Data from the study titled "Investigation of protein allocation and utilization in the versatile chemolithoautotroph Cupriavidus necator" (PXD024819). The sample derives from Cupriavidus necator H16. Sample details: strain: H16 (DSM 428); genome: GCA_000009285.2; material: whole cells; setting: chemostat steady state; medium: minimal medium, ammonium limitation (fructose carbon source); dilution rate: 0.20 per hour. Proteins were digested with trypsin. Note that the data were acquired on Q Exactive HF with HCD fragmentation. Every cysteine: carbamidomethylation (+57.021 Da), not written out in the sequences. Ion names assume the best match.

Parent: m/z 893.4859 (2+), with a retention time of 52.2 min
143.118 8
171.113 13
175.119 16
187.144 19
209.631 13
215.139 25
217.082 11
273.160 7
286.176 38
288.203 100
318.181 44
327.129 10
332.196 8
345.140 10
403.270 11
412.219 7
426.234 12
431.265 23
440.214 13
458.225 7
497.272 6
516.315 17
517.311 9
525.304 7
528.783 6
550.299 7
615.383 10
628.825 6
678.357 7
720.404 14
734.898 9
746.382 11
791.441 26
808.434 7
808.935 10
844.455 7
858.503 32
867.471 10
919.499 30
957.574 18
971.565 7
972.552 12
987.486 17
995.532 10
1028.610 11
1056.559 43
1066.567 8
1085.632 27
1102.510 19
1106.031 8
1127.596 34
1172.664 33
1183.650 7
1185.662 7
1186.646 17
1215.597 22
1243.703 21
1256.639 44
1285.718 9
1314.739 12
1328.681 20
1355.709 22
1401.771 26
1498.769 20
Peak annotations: 143.118 [a2]; 171.113 [b2]; 175.119 [y1]; 288.203 [y2]; 318.181 [b3]; 332.196 [internal-AFL]; 403.270 [a4]; 431.265 [b4]; 528.783 [y9 2+]; 550.299 [y4]; 628.825 [y11 2+]; 678.357 [y12 2+]; 720.404 [y6]; 734.898 [y13 2+]; 791.441 [y7]; 808.434 [y14 2+]; 808.935 [y14 2+ isotope]; 867.471 [b8]; 919.499 [y8]; 995.532 [b9]; 1056.559 [y9]; 1066.567 [b10]; 1127.596 [y10]; 1256.639 [y11]; 1355.709 [y12]; 1498.769 [b14]
Putative peptide: VAFLVEAHQAGIFDIR
Match probability: 99%
PTMs: none
Formula: C83H128N22O22
Calculated mass: 1784.9574 Da
Mass error: -0.1 ppm
Share of listed intensity explained: 49%
Bond coverage: 12 of 15
Source protein: Protein-export protein SecB (secB, Q0KET5)
Protein's organism: Cupriavidus necator
Order not shown by the fragments: V1-A2, G11-I12, F13-D14